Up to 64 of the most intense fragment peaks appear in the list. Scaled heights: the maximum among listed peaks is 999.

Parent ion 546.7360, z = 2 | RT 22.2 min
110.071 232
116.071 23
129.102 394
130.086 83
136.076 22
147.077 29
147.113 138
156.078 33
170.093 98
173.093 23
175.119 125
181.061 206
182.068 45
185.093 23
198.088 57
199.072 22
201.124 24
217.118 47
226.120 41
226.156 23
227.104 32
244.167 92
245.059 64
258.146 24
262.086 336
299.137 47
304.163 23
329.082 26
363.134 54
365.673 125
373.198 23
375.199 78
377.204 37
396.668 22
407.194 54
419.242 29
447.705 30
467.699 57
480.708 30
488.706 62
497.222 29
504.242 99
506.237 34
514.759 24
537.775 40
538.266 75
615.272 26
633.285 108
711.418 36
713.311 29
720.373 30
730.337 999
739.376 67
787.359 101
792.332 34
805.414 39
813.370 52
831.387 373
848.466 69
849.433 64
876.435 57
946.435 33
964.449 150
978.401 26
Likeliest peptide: NM(ox)TPEEAER
Match confidence: 0.99
Mods: oxidation on M2 | Formula: C42H69N13O19S | Error: +1.9 ppm | Bond coverage: 7 of 8 | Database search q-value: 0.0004 | Termini: one end was not made by the enzyme
Interpreted peaks:
730.34 → y6
831.39 → y7
262.09 → b2
365.67 → y6^2+
175.12 → y1
633.29 → y5
504.24 → y4
375.20 → y3
245.06 → b2-NH3
198.09 → b2-CH4SO
407.19 → y7-H2O^2+
363.13 → b3
813.37 → y7-H2O
299.14 → b3-CH4SO
227.10 → int PE
480.71 → y8-H2O^2+
713.31 → y6-NH3
615.27 → y5-H2O
304.16 → y2

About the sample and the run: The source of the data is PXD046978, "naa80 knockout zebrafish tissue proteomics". This sample is of Danio rerio origin. The proteins were cleaved with trypsin. The mass spectrometer used was Orbitrap Exploris 480, with HCD as the fragmentation method.